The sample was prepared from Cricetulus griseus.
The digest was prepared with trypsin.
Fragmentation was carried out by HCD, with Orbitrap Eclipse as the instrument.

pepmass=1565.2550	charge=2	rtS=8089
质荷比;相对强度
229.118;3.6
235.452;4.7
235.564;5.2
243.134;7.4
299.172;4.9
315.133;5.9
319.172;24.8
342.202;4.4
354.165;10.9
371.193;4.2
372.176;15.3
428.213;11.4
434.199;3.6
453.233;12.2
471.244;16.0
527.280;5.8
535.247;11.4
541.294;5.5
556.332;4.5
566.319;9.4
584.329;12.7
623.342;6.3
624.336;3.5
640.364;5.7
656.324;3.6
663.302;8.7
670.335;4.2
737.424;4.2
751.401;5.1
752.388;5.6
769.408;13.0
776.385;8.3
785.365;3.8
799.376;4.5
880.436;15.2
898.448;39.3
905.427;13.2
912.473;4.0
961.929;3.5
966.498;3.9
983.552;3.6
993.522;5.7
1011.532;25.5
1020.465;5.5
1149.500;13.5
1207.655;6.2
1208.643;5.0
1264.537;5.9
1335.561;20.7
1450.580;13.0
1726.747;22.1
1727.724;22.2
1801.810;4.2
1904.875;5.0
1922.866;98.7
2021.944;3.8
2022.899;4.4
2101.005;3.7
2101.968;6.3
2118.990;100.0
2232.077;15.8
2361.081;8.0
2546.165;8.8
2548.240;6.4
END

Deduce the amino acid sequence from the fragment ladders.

In neutral form, the 2+ precursor at m/z 1565.2550 has a mass of 3128.495 Da.

Reading from the C-terminal end, the y series starts at water plus a proton (19.018):
y ion 319.172: +300.154 = an open gap
y ion 434.199: +115.027 = D
y ion 535.247: +101.048 = T
y ion 663.302: +128.055 = Q
y ion 776.385: +113.083 = L/I
y ion 905.427: +129.042 = E
y ion 1020.465: +115.038 = D
y ion 1149.500: +129.035 = E
y ion 1264.537: +115.037 = D
y ion 1335.561: +71.024 = A
y ion 1450.580: +115.019 = D
y ion 1726.747: +276.167 = perhaps L/I + Y (order unknown)
y ion 1922.866: +196.119 = perhaps P + V (order unknown)
y ion 2021.944: +99.078 = V
y ion 2118.990: +97.046 = P
y ion 2232.077: +113.087 = L/I
Spacing between the final y ion and MH+: 897.43 = an open gap

b ladder as read from the N-terminus, with a proton (1.007) as the base:
b2 243.134: +242.127 = perhaps E + L/I, or K + N (order unknown)
b3 372.176: +129.042 = E
b4 471.244: +99.068 = V
b5 584.329: +113.085 = L/I
b7 769.408: +185.079 = perhaps A + N, or G + Q (order unknown)
b8 898.448: +129.040 = E
b9 1011.532: +113.084 = L/I
b11 1207.655: +196.123 = perhaps P + V (order unknown)

These singly charged ions give only part of the sequence: [242.127 Da]EVL[185.079 Da]ELPV[196.119 Da][276.167 Da]DADEDELQTD[300.154 Da]. I and L are not distinguished.

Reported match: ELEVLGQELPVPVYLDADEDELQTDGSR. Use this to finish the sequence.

EL accounts for the 242.127 gap (calc. 242.127).
GQ accounts for the 185.079 gap (calc. 185.080).
PV accounts for the 196.119 gap (calc. 196.121).
YL accounts for the 276.167 gap (calc. 276.147).
GSR accounts for the 300.154 gap (calc. 300.155).
Whole peptide: calculated 3128.504 Da, measured 3128.495.

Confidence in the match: firm
Marked peaks: {"2118.990": "y19", "1922.866": "y17", "898.448": "b8", "1011.532": "b9", "319.172": "y3", "1726.747": "y15", "1335.561": "y12", "471.244": "b4", "2232.077": "y20", "372.176": "b3", "880.436": "b8-H2O", "1149.500": "y10", "905.427": "y8", "1450.580": "y13", "769.408": "b7", "584.329": "b5", "453.233": "b4-H2O", "535.247": "y5", "428.213": "int. LGQE", "354.165": "b3-H2O", "566.319": "b5-H2O", "2546.165": "y23", "663.302": "y6", "776.385": "y7", "2361.081": "y21", "243.134": "b2", "623.342": "b6-H2O", "2101.968": "y19-NH3", "1207.655": "b11", "1264.537": "y11", "993.522": "b9-H2O", "752.388": "b7-NH3", "1020.465": "y9", "751.401": "b7-H2O", "1904.875": "y17-H2O", "299.172": "int. LGQ", "556.332": "a5", "342.202": "int. LEV", "371.193": "int. QEL", "2021.944": "y18", "2101.005": "y19-H2O", "229.118": "int. EV", "434.199": "y4", "961.929": "y17 2+"}